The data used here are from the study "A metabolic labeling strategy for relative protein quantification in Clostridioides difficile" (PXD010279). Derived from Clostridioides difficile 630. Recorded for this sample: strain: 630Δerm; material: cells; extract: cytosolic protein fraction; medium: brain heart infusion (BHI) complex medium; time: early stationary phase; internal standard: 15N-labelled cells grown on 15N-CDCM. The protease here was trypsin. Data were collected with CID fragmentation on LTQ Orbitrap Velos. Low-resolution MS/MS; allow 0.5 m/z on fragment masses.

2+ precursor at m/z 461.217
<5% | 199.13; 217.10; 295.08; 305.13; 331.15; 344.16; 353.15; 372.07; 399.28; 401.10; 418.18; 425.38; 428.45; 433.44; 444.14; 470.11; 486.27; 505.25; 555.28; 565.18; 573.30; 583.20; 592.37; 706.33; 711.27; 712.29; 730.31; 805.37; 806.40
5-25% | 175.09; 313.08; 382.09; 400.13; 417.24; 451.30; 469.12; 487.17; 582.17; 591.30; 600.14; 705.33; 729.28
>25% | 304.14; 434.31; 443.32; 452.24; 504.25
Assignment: ESNSSLER (very high)
Modifications: none; Elemental formula: C35H60N12O17; Intensity explained: 51%; Cleavages seen: 6 of 7; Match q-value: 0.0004; Taxon: Clostridioides difficile; Order taken from the database: E1-S2
Matched peaks: 452.24: parent-H2O^2, 504.25: y4, 304.14: y2, 400.13: b4-H2O, 417.24: y3, 729.28: b7-H2O, 591.30: y5, 175.09: y1, 313.08: b3-H2O, 600.14: b6-H2O, 705.33: y6, 353.15: y6^2, 486.27: y4-H2O, 592.37: y5 iso1, 706.33: y6 iso1